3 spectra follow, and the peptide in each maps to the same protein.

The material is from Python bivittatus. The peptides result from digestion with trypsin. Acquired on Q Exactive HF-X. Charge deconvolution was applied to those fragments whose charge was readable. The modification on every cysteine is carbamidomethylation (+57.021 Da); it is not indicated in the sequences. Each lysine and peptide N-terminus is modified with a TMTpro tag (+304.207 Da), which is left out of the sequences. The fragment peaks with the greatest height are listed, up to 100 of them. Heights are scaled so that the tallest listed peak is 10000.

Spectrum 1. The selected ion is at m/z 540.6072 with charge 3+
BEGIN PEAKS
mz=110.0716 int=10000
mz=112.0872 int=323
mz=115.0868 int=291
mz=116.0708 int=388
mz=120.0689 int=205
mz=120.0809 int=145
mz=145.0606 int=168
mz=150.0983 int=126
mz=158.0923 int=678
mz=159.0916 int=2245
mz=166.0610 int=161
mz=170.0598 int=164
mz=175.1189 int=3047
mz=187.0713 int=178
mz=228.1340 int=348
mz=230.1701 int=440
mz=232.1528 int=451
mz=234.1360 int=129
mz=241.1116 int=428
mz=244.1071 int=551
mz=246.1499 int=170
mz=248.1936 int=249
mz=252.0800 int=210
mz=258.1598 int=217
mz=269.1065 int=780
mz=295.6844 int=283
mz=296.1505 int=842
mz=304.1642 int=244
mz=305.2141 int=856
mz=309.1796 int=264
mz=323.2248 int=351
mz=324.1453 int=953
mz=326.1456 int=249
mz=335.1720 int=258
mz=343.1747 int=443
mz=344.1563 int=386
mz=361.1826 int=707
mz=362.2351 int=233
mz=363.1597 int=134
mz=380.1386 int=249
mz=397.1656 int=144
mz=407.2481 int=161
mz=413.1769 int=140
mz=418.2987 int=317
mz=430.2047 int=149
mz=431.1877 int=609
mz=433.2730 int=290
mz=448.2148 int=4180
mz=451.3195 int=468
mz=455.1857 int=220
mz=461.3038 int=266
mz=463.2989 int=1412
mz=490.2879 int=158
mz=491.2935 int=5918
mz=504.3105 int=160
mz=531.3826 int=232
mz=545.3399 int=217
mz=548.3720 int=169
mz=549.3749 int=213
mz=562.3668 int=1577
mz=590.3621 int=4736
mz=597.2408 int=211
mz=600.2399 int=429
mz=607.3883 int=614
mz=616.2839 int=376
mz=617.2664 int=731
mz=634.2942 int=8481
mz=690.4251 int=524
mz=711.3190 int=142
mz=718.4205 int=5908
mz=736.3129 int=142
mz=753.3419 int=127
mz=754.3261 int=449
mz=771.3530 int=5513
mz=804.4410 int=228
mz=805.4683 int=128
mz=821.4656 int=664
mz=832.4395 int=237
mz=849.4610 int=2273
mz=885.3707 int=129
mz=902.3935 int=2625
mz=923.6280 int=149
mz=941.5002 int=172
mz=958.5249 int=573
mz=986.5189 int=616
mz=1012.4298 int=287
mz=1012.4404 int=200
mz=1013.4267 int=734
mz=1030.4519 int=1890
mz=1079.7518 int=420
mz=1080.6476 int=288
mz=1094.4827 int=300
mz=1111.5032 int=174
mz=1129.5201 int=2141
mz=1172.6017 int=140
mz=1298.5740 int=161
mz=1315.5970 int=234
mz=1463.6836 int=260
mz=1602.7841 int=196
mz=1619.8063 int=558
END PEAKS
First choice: WVQMHWSGER
Confidence in the match: 99%
Peak annotations:
- imm H, 110.0716
- y5, 634.2942
- b1, 491.2935
- b3, 718.4205
- y6, 771.3530
- b2, 590.3621
- y4, 448.2148
- y1, 175.1189
- y7, 902.3935
- b4, 849.4610
- imm W, 159.0916
- y9, 1129.5201
- y8, 1030.4519
- a2, 562.3668
- a1, 463.2989
- HW internal, 324.1453
- intact tag, 305.2141
- HW-CO internal, 296.1505
- MH internal, 269.1065
- y8-NH3, 1013.4267
- y5-NH3, 617.2664
- y3, 361.1826
- y1-NH3, 158.0923
- a4, 821.4656
- b5, 986.5189
- y4-NH3, 431.1877
- a5, 958.5249
- prec, 1619.8063
- a3, 690.4251
- y6-NH3, 754.3261
- y3-H2O, 343.1747
- MH-CO internal, 241.1116
- y3-NH3, 344.1563
- y5-H2O, 616.2839
- VQ internal, 228.1340
- imm R-NH3, 112.0872
- y2, 304.1642
- b4-NH3, 832.4395
- MHW internal, 455.1857
- y8-H2O, 1012.4404
- GE internal, 187.0713
- y9-H2O, 1111.5032
- SG internal, 145.0606
- y4-H2O, 430.2047
- QMH internal, 397.1656
- b6, 1172.6017
- y7-NH3, 885.3707
- y6-H2O, 753.3419

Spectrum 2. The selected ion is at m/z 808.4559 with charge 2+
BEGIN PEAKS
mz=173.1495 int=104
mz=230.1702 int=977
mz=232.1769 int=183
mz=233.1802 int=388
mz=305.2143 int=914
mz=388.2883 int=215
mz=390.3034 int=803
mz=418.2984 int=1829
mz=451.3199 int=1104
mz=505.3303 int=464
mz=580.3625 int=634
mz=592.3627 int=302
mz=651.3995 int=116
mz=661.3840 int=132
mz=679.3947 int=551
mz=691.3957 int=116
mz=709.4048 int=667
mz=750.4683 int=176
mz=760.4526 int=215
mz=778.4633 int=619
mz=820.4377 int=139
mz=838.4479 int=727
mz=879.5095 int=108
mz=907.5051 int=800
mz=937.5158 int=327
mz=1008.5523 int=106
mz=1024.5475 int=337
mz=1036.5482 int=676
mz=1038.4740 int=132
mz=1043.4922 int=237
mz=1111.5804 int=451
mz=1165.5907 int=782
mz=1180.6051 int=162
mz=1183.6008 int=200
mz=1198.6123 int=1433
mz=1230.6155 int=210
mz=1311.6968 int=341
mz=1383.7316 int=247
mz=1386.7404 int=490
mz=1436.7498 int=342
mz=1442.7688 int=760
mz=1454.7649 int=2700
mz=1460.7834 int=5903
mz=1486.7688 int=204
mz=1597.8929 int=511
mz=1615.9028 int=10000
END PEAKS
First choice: ISSSVEEEK
Confidence in the match: 99%
Peak annotations:
- prec, 1615.9028
- b1, 418.2984
- y8, 1198.6123
- y1, 451.3199
- intact tag, 305.2143
- a1, 390.3034
- b6, 907.5051
- b8, 1165.5907
- y4, 838.4479
- b7, 1036.5482
- y3, 709.4048
- y2, 580.3625
- b5, 778.4633
- b4, 679.3947
- b2, 505.3303
- y7, 1111.5804
- y6, 1024.5475
- y5, 937.5158
- b3, 592.3627
- b5-H2O, 760.4526
- a5, 750.4683
- y8-H2O, 1180.6051
- y4-H2O, 820.4377
- b4-H2O, 661.3840
- a4, 651.3995
- y3-H2O, 691.3957
- a6, 879.5095
- a7, 1008.5523

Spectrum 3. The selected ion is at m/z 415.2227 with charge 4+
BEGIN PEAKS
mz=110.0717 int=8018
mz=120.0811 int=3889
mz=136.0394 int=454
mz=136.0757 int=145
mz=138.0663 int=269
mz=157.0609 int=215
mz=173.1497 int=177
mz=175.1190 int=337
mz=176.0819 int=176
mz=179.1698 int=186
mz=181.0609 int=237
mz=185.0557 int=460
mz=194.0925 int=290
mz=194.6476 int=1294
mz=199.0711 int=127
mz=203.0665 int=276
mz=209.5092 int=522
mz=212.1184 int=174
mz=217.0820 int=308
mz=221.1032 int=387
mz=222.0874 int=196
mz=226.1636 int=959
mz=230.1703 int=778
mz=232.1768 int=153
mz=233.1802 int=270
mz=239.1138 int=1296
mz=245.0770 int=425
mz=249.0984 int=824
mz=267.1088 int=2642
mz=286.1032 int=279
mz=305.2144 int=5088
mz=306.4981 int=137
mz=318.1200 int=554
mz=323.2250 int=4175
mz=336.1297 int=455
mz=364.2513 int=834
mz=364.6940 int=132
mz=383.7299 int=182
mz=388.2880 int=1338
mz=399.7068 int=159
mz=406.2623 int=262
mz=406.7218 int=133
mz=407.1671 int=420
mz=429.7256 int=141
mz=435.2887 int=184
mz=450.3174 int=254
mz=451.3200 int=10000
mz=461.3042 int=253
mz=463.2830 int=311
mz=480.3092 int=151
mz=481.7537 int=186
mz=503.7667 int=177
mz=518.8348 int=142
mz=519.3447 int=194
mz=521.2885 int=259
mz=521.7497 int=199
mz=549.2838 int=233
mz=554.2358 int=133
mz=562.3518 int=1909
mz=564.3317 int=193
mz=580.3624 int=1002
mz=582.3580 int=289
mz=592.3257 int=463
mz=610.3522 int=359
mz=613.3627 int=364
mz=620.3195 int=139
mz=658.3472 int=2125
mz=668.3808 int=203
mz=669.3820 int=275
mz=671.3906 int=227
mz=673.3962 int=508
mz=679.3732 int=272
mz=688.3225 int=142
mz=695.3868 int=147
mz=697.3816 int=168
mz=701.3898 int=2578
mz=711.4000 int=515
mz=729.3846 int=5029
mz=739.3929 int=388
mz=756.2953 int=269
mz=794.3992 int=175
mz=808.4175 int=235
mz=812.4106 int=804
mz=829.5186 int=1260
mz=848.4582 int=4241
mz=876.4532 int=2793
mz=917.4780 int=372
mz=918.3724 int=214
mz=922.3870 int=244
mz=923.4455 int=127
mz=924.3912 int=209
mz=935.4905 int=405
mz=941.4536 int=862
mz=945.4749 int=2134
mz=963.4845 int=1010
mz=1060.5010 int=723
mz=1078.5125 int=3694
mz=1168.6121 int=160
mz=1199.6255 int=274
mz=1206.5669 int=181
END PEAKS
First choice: HESAFSDEK
Confidence in the match: 98%
Peak annotations:
- y1, 451.3200
- imm H, 110.0717
- intact tag, 305.2144
- b4, 729.3846
- a5, 848.4582
- imm F, 120.0811
- b7, 1078.5125
- b5, 876.4532
- a4, 701.3898
- b6-H2O, 945.4749
- b3, 658.3472
- y2-H2O, 562.3518
- b6, 963.4845
- y2, 580.3624
- y1²⁺, 226.1636
- b7-H2O, 1060.5010
- SD-H2O internal, 185.0557
- DE internal, 245.0770
- a6, 935.4905
- ES internal, 217.0820
- SD internal, 203.0665
- y3, 695.3868
- b5-H2O²⁺, 429.7256
- ES-H2O internal, 199.0711

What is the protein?
Myomesin-1-like (LOC103061972, A0A9F2QWU4).

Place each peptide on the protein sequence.
HESAFSDEK (57-65), ISSSVEEEK (212-220), WVQMHWSGER (441-450).

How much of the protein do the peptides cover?
The sequence coverage is 28 of 1332 residues, equal to 2%.